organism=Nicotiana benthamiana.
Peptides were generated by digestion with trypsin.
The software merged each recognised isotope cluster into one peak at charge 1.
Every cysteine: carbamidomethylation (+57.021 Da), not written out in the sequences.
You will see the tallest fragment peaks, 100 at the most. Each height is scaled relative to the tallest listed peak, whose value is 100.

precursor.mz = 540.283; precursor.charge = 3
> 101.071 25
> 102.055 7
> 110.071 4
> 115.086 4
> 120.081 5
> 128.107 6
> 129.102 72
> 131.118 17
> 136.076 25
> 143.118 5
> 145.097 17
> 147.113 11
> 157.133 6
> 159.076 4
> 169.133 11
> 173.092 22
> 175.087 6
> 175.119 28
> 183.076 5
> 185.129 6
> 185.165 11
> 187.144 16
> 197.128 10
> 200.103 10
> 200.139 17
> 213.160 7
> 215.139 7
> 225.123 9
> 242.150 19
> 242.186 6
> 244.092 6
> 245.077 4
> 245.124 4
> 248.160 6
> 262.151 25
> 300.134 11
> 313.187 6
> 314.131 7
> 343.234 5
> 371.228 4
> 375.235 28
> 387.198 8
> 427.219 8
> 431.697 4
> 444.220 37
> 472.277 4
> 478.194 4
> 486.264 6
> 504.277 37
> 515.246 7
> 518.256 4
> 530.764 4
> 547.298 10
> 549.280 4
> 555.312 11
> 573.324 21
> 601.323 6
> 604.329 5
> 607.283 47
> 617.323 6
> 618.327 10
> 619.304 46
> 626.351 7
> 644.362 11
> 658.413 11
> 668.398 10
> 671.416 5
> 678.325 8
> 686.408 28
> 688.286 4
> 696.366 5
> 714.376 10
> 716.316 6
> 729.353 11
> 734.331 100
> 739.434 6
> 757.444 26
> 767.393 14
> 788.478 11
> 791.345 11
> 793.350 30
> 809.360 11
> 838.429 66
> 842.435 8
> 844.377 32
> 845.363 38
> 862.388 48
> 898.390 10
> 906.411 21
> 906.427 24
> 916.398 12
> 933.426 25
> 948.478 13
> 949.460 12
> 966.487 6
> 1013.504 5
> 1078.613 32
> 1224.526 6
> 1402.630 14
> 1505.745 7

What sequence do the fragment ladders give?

At charge 3+, a precursor m/z of 540.283 gives a neutral mass of 1617.827 Da.

The y-ion series, read from the C-terminus, with a start of 19.018 (water plus a proton):
y1 175.119: +156.101 = R
y2 262.151: +87.032 = S
y3 375.235: +113.084 = L/I
y4 504.277: +129.042 = E
y5 619.304: +115.027 = D
y6 734.331: +115.027 = D
y7 862.388: +128.057 = Q
y8 933.426: +71.038 = A
y(n) 1505.745: +572.319 = a gap, not read here
Step from the last y ion to MH+: 113.09 = L/I

b series, N-terminal residue first, counted from a proton (1.007):
b2 242.186: +241.179 = possibly K + L/I (order not shown)
b3 371.228: +129.042 = E
b4 472.277: +101.049 = T
b5 573.324: +101.047 = T
b6 686.408: +113.084 = L/I
b7 757.444: +71.036 = A

Between the cleavages of b 242.186 and y 1505.745, by the precursor mass: 128.09 = K

Match = IKETTLAQDDEISR, mass (calc.) = 1617.821 Da. The mass differences alone cannot distinguish L from I.

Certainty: confident, 99%
Ion assignments:
immonium Q: 101.07
immonium E: 102.06
y1: 175.12
b2: 242.19
y2-NH3: 245.12
y2: 262.15
internal LAQ: 313.19
a3: 343.23
b3: 371.23
y3: 375.24
y7^2: 431.70
b4: 472.28
y4-H2O: 486.26
y4: 504.28
y9-NH3^2: 515.25
b10-H2O^2: 549.28
b5-H2O: 555.31
b5: 573.32
y5: 619.30
a6: 658.41
b6-H2O: 668.40
b6: 686.41
y6-H2O: 716.32
y6: 734.33
b7-H2O: 739.43
b7: 757.44
y7-H2O: 844.38
y7-NH3: 845.36
y7: 862.39
y8-NH3: 916.40
y8: 933.43
y13: 1505.75